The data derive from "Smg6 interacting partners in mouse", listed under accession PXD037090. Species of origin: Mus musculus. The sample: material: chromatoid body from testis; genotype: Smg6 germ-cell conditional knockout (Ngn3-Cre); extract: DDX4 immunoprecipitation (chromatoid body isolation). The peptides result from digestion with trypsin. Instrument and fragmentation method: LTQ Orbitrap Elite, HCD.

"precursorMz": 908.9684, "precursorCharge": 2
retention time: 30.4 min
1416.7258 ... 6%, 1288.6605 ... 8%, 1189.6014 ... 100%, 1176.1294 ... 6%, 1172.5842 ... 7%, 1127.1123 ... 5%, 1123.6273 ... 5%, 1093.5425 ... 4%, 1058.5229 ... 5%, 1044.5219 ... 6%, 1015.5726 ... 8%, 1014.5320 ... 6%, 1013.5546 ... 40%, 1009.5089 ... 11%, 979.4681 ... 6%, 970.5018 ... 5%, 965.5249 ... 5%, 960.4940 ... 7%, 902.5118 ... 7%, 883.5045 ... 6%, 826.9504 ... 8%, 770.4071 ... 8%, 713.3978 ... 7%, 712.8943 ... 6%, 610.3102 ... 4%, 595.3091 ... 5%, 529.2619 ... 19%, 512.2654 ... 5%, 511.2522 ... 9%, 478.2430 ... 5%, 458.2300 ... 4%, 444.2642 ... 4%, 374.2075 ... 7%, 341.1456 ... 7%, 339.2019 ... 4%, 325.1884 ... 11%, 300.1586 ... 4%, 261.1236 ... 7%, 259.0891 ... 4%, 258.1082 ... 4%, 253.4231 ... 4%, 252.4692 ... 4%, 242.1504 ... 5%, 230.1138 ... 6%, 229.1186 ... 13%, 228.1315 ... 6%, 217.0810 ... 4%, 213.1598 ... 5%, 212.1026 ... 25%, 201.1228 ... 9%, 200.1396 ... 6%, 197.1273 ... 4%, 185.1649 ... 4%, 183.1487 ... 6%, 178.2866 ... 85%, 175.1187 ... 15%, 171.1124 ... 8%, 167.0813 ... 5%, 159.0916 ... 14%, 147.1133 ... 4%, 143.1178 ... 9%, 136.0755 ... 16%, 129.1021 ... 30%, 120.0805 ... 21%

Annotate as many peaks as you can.
y1 175.1187
y4 478.2430
y8 979.4681
y10 1189.6014
y10²⁺ 595.3091
y11 1288.6605
y13 1416.7258
b2 171.1124
b3 300.1586
b5 458.2300
b6 529.2619
y10-NH3 1172.5842
b6-H2O 511.2522
b7-H2O 610.3102
a2 143.1178
int. TGA-H2O 212.1026
int. TGA 230.1138
int. GAVP 325.1884
int. PLQ 339.2019

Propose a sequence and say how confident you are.
- AVETGAVPLQMLETAMR	firm, 99%

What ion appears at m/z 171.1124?
Identity of m/z 171.1124: b2 - the first 2 residues (AV), charge 1+.

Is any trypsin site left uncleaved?
Missed sites: 0.

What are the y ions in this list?
y1, y4, y8, y10, y11 and y13.